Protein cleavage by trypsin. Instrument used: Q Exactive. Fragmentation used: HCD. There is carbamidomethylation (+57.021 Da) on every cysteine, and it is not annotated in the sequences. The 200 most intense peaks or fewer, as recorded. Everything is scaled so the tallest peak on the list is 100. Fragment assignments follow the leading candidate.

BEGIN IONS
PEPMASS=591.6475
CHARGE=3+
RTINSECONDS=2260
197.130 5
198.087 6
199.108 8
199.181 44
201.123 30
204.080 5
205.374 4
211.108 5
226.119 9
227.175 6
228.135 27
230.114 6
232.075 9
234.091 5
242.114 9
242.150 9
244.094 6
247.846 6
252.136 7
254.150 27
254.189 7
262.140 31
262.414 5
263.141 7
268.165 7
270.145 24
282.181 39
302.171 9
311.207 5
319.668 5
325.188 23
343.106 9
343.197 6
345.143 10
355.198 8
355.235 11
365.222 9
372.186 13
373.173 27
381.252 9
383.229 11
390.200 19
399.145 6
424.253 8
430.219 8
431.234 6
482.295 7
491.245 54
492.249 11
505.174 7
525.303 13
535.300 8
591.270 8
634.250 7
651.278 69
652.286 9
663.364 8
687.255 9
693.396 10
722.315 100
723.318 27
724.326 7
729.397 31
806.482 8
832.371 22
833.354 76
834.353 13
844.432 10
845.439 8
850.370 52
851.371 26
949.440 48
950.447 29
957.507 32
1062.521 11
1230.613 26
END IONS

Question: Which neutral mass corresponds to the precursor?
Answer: The expression (m/z − 1.00728) × 3 evaluates to 1771.921 Da.

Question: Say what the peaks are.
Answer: 262.140 (y2), 390.200 (y3), 491.245 (y4), 651.278 (y5), 722.315 (y6), 850.370 (y7), 949.440 (y8), 1062.521 (y9), 1230.613 (y11), 242.150 (b3), 343.197 (b4), 372.186 (y3-H2O), 373.173 (y3-NH3), 634.250 (y5-NH3), 832.371 (y7-H2O), 833.354 (y7-NH3), 325.188 (b4-H2O), 424.253 (b5-H2O), 525.303 (b6-H2O), 693.396 (b8-H2O), 806.482 (b9-H2O), 199.108 (int(TP)), 201.123 (int(TV)), 204.080 (int(AC-CO)), 228.135 (int(VQ)), 230.114 (int(TQ)), 232.075 (int(AC)), 244.094 (int(QD)), 252.136 (int(TPA-H2O)), 270.145 (int(TPA)), 282.181 (int(PAI)), 302.171 (int(TVT)), 345.143 (int(TQD)), 381.252 (int(PAIV)), 383.229 (int(TPAI)), 505.174 (int(CTQD)), 263.141 (y2 isotope), 492.249 (y4 isotope), 652.286 (y5 isotope), 723.318 (y6 isotope), 724.326 (y6 2nd isotope), 834.353 (y7-NH3 isotope), 851.371 (y7 isotope), 950.447 (y8 isotope)

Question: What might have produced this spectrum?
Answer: GIATVTPAIVQACTQDK
Est. probability: 99%